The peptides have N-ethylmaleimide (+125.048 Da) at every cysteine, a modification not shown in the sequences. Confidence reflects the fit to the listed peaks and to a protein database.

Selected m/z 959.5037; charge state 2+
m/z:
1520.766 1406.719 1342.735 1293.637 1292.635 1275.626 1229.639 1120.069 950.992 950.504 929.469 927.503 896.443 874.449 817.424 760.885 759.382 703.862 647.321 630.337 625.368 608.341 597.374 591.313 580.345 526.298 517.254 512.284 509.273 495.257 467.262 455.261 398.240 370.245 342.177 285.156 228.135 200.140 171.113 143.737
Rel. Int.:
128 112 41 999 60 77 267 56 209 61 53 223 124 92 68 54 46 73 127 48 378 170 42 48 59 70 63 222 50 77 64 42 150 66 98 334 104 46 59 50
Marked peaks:
- b2, 171.113
- internal NL-CO, 200.140
- internal NL, 228.135
- b3, 285.156
- internal NLN, 342.177
- a4, 370.245
- b4, 398.240
- internal NLNL, 455.261
- b5-NH3, 495.257
- b5, 512.284
- y4, 517.254
- a6, 597.374
- b6-NH3, 608.341
- b6, 625.368
- y5, 630.337
- y11^2+, 647.321
- y12^2+, 703.862
- y6, 759.382
- y13^2+, 760.885
- y14^2+, 817.424
- y15^2+, 874.449
- y7, 896.443
- precursor-CH4SO^2+, 927.503
- precursor-H2O^2+, 950.504
- precursor-NH3^2+, 950.992
- y11-CH4SO, 1229.639
- y11-H2O, 1275.626
- y11, 1293.637
- y12, 1406.719
- y13, 1520.766
Hits:
1. AVNLNLPTAQHELNM(ox)TK(+8) (prob. 0.99)
Mods: oxidation on M15 and a heavy SILAC label on K17; Formula: C75[13C]6H136N22[15N]2O27S; Intensity explained: 89%; Cleavages seen: 9 of 16; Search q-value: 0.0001; Precursor neutral mass: 1916.993 Da

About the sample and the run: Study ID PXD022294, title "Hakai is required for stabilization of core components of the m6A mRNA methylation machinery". The sample was obtained from Drosophila melanogaster. The sample: strain: S2R+; material: cells; silac mix: Hakai knockdown (heavy) vs lacZ control knockdown (light), forward. Proteolysis: trypsin. MS instrument: Q Exactive Plus | fragmentation: HCD.